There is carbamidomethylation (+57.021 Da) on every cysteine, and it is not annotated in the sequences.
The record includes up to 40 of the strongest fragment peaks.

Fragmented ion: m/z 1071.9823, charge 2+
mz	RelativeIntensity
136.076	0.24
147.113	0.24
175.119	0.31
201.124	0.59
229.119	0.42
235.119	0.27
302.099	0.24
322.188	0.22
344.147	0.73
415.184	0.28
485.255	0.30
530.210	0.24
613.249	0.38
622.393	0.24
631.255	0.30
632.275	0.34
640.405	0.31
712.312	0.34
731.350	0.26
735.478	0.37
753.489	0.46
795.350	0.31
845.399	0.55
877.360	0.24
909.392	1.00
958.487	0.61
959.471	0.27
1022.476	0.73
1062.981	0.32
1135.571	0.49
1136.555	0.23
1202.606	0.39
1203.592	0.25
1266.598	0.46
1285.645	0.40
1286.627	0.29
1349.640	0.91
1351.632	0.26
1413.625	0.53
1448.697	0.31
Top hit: DLDADTVM(ox)MLINYM(ox)YFR (99%)
Modifications: oxidation on M8 and oxidation on M14
Mass error: +1.3 ppm
Explained intensity: 71%
Cleavages seen: 15 of 16
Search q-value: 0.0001
Measured neutral mass: 2141.950 Da
Order not shown by the fragments: D1-L2
Annotated peaks:
mz,ion
136.076,Imm-Y
175.119,y1
201.124,a2
229.119,b2
302.099,internal-DAD
322.188,y2
344.147,b3
415.184,b4
485.255,y3
530.210,b5
613.249,b6-H2O
631.255,b6
632.275,y4
712.312,b7-H2O
731.350,y5-CH4SO
795.350,y5
845.399,y6-CH4SO
877.360,b8
909.392,y6
1022.476,y7
1062.981,precursor-H2O^2
1135.571,y8
1202.606,y9-CH4SO
1266.598,y9
1349.640,y10-CH4SO
1413.625,y10

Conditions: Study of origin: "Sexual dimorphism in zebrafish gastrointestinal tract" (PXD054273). Species: Danio rerio. The proteins were cleaved with trypsin. How were the spectra acquired? On Q Exactive HF, using HCD.